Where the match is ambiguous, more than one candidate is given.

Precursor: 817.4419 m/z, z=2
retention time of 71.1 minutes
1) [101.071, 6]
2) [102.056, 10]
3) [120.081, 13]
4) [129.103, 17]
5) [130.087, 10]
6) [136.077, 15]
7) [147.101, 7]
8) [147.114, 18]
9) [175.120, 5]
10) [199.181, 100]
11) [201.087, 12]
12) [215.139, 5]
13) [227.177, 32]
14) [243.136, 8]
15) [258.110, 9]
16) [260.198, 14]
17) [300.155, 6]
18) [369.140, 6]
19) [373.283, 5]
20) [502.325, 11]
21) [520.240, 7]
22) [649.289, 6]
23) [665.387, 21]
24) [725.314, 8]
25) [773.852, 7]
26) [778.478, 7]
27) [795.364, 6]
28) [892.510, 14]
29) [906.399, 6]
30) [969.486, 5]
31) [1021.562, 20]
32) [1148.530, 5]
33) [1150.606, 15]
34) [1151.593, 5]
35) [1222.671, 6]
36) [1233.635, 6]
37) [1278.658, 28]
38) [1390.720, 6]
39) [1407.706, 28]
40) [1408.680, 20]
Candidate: LIEGAEENIYEILK (confidence 0.99)
Modified residues: none | Formula: C74H120N16O25 | Backbone bonds with an ion: 11 of 13 | Protein's organism: Saccharomyces cerevisiae | Neutral mass: 1632.869 Da | Residues whose order the peaks leave open: G4-A5
Explained peaks:
147.114: y1 +K
260.198: y2 +L
373.283: y3 +I
502.325: y4 +E
665.387: y5 +Y
778.478: y6 +I
892.510: y7 +N
1021.562: y8 +E
1150.606: y9 +E
1278.658: y11 +GA
1407.706: y12 +E
227.177: b2 +LI
969.486: b9
129.103: y1-H2O
130.087: y1-NH3
199.181: a2
201.087: int AE
215.139: int IE-CO
243.136: int IE
258.110: int EGA
300.155: int IEG
520.240: int ENIY
102.056: Imm-E
136.077: Imm-Y

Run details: The sample material stems from Saccharomyces cerevisiae. The sample: material: mitochondria; genotype: wild type; method: Orbitrap Exploris 480, DDA positive mode. The protease used was trypsin. The data were collected using HCD fragmentation.